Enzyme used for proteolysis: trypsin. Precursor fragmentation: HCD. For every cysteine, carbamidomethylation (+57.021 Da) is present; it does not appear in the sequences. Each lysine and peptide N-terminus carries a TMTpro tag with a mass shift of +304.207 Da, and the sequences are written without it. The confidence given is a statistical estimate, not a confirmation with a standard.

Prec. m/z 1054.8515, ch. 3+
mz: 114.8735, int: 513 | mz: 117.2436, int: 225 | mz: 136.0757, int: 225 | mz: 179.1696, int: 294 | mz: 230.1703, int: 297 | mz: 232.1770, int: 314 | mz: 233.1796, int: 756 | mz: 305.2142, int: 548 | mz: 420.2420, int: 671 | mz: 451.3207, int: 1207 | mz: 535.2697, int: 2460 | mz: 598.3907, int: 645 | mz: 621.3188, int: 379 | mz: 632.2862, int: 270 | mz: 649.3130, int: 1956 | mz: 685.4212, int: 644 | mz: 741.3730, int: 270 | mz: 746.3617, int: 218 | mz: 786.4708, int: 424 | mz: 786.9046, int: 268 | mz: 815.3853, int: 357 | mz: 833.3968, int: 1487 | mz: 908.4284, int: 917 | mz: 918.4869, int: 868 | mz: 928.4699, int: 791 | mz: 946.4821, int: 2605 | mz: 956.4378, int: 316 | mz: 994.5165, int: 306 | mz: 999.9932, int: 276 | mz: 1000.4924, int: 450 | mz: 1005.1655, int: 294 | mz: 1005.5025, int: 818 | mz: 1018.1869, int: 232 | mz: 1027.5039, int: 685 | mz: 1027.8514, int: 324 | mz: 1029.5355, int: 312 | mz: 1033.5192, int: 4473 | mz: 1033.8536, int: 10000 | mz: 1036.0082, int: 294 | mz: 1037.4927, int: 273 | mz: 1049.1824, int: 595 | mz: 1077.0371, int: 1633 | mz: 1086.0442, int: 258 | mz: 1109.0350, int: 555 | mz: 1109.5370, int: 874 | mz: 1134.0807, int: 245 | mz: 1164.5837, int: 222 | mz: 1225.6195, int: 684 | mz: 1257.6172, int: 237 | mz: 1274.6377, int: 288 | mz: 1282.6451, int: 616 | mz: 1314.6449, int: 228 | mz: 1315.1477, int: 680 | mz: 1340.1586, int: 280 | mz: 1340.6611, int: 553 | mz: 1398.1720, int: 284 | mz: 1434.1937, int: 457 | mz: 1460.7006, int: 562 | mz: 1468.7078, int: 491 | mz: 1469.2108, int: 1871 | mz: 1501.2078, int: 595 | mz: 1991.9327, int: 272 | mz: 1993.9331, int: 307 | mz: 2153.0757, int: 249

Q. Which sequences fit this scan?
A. DDNPSLPPFERPEAEAM(+15.99)CTSFK - secure

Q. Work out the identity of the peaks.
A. 305.2142 is whole tag, 420.2420 is b_1, 451.3207 is y_1, 535.2697 is b_2, 598.3907 is y_2, 621.3188 is a_3, 632.2862 is b_3-NH3, 649.3130 is b_3, 685.4212 is y_3, 746.3617 is b_4, 786.4708 is y_4, 786.9046 is b_11^2, 815.3853 is b_5-H2O, 833.3968 is b_5, 918.4869 is a_6, 928.4699 is b_6-H2O, 946.4821 is b_6, 999.9932 is b_15^2, 1000.4924 is b_15^2 iso1, 1029.5355 is y_6-CH4SO, 1033.5192 is precursor-CH4SO^3, 1033.8536 is precursor-CH4SO^3 iso1, 1049.1824 is precursor-NH3^3, 1109.0350 is b_17^2, 1109.5370 is b_17^2 iso1, 1164.5837 is y_7, 1225.6195 is y_19-CH4SO^2, 1257.6172 is y_19^2, 1282.6451 is y_20-CH4SO^2, 1314.6449 is y_20^2, 1315.1477 is y_20^2 iso1, 2153.0757 is y_16-CH4SO